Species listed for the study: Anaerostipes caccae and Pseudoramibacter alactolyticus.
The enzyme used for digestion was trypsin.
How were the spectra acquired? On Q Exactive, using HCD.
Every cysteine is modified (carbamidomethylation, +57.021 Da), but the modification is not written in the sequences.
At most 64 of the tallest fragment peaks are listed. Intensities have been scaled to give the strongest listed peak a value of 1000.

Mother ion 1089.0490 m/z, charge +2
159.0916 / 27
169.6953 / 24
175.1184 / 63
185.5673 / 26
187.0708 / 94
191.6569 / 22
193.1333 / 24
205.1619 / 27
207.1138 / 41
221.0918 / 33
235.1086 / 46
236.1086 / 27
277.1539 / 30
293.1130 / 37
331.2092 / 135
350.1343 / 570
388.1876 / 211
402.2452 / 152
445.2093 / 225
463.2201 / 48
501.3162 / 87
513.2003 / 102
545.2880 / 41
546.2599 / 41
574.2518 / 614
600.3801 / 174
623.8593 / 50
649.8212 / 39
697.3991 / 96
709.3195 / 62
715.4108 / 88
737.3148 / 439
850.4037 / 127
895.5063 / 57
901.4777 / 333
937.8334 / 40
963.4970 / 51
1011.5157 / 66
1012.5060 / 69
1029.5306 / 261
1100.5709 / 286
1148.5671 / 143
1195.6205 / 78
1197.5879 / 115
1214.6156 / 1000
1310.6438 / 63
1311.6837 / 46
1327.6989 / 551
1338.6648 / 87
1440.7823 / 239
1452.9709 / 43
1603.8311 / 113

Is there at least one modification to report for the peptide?
Yes. Modification list: cyclisation to pyroglutamate on the N-terminus.

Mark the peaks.
y1	175.1184
y3	331.2092
y4	402.2452
y5	501.3162
y6	600.3801
y7	715.4108
y9	901.4777
y10	1029.5306
y11	1100.5709
y12	1214.6156
y13	1327.6989
y14	1440.7823
y15	1603.8311
b3	388.1876
b4	445.2093
b5	574.2518
b6	737.3148
b7	850.4037
b10	1148.5671
y7-18	697.3991
y10-18	1011.5157
y10-17	1012.5060
y12-17	1197.5879
b2-18	207.1138
a5	546.2599
a6	709.3195
internal GE	187.0708
internal YG	221.0918
internal IY	277.1539
internal EY	293.1130
internal YGE	350.1343
internal IYGE	463.2201
internal YGEY	513.2003

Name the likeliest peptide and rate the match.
{"(pyro)-QIYGEYLINAQGEDVVAGVR": 0.99}

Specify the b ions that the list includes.
b3, b4, b5, b6, b7 and b10.

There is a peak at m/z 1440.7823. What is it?
Ion: y14. m/z: 1440.7823. Corresponds to the last 14 residues (LINAQGEDVVAGVR), charge 1+.